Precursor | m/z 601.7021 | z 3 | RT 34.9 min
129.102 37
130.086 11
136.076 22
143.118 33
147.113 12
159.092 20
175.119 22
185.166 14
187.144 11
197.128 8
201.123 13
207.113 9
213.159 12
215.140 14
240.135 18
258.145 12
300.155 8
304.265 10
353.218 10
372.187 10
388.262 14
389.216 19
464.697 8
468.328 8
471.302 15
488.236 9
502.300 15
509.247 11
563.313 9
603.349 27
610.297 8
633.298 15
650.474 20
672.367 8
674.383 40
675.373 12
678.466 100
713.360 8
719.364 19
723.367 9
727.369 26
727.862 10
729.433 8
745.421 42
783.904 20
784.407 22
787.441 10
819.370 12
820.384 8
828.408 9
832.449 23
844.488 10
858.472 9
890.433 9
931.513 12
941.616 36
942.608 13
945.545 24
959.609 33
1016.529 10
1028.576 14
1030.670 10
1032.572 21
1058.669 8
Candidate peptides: {"VLVRPLPPSVAATLNQK": "99%"}
Chemical formula: C82H143N23O22; Calculated monoisotopic mass: 1802.0778 Da; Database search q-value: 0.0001; Neutral mass: 1802.084 Da; Order taken from the database: V1-L2, V3-R4, P5-L6, N15-Q16
Peaks accounted for:
m/z 129.102: y1-H2O
m/z 130.086: y1-NH3
m/z 147.113: y1
m/z 185.166: a2
m/z 187.144: internal-TL-CO
m/z 197.128: internal-TL-H2O
m/z 213.159: b2
m/z 215.140: internal-TL
m/z 258.145: y2-NH3
m/z 372.187: y3-NH3
m/z 388.262: b7 2+
m/z 389.216: y3
m/z 468.328: b4
m/z 471.302: b9-H2O 2+
m/z 502.300: y4
m/z 563.313: y11 2+
m/z 603.349: y5
m/z 650.474: a6
m/z 674.383: y6
m/z 678.466: b6
m/z 745.421: y7
m/z 844.488: y8
m/z 931.513: y9
m/z 959.609: b9
m/z 1028.576: y10
m/z 1030.670: a10
m/z 1058.669: b10

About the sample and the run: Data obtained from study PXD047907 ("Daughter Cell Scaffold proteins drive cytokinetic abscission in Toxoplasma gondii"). Taxonomy: Toxoplasma gondii GT1. The study characterises Daughter Cell Scaffold proteins (DCS1, DCS2, PP2A-B2/DCS3) needed for cytokinetic abscission in Toxoplasma gondii tachyzoites. HA-tagged auxin-degradable strains and the parental Tir1 strain were used in anti-HA co-immunoprecipitations, with input and bound fractions analysed by mass spectrometry to find interacting partners. Tachyzoite lysates immunoprecipitated with anti-HA (Protein A beads); inputs urea/trypsin digested, IPs digested with iST kit (Trypsin/LysC); nanoLC C18 90 min gradient on Q Exactive HF, DDA top20 HCD. Sample conditions: material: tachyzoites. Protease for the digest: trypsin.